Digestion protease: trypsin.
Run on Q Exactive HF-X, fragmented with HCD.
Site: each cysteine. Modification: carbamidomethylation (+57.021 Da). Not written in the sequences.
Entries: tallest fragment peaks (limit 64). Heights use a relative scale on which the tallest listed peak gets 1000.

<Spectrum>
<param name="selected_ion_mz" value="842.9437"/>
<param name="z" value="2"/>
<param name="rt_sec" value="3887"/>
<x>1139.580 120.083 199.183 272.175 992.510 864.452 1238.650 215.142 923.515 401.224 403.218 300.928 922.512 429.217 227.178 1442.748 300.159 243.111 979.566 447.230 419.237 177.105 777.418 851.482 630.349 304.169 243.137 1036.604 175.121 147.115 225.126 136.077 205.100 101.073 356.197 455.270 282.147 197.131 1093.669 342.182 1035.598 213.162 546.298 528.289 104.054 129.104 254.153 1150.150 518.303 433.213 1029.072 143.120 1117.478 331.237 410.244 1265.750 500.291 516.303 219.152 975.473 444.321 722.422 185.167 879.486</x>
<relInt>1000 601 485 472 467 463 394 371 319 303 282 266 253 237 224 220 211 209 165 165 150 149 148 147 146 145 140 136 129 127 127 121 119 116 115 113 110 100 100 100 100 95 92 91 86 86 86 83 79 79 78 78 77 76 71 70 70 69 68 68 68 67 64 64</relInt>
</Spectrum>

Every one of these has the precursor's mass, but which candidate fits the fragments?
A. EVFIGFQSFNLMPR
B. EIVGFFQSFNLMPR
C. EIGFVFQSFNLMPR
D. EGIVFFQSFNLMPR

Candidate C. For the b and y ions, the match counts are 10 for A, 12 for B, 15 for C and 11 for D.

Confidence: 0.99
Explained peaks: y9 at 1139.580, imm F at 120.083, y2 at 272.175, y8 at 992.510, y7 at 864.452, y10 at 1238.650, a2 at 215.142, y3 at 403.218, b4-H2O at 429.217, y12 at 1442.748, b3 at 300.159, b4 at 447.230, a4 at 419.237, int. GF-CO at 177.105, y6 at 777.418, y5 at 630.349, int. GFV at 304.169, b2 at 243.137, y1 at 175.121, b2-H2O at 225.126, int. GF at 205.100, imm Q at 101.073, b3-H2O at 282.147, b5 at 546.298, b5-H2O at 528.289, imm M at 104.054, a5 at 518.303, y4 at 516.303